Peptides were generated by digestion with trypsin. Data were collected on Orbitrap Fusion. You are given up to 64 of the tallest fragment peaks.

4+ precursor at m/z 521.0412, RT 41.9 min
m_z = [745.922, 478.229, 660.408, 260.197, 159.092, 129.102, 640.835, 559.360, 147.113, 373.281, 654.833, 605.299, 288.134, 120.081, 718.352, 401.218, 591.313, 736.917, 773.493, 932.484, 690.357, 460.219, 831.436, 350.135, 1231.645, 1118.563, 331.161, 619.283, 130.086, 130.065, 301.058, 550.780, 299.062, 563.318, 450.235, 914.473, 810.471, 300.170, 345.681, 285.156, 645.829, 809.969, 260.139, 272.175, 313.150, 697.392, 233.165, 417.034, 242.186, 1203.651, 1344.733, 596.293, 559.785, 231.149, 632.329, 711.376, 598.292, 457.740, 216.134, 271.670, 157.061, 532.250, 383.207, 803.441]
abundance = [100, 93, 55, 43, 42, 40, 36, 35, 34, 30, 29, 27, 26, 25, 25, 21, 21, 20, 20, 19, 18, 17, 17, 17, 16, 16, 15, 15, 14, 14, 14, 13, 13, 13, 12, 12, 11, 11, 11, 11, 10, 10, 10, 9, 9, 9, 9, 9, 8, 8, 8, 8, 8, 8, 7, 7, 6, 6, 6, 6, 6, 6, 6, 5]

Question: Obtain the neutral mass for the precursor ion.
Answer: The m/z less the proton mass (1.00728), all multiplied by 4, is 2080.136 Da.

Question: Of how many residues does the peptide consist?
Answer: Residues: 17.

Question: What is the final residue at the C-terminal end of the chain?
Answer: Residue: lysine (K).

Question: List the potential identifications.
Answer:
1) KSDFIPYRDSVLTWLLK, 99%

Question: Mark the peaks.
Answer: immonium F 120.08, y1-H2O 129.10, y1-NH3 130.09, y1 147.11, immonium W 159.09, b2 216.13, y2-H2O 242.19, internal TW-CO 260.14, y2 260.20, y4-NH3++ 271.67, internal WL-CO 272.18, internal TW 288.13, internal WL 300.17, b3-H2O 313.15, b3 331.16, internal SDF 350.14, y3 373.28, internal LTW-H2O 383.21, internal LTW 401.22, a4 450.24, b4-H2O 460.22, b4 478.23, internal PYRD 532.25, y4 559.36, a5 563.32, b5 591.31, b10-H2O++ 596.29, b10++ 605.30, internal PYRDS 619.28, b11-H2O++ 645.83, b11++ 654.83, y5 660.41, y11++ 697.39, b12++ 711.38, internal PYRDSV 718.35, y12-H2O++ 736.92, y12++ 745.92, y6 773.49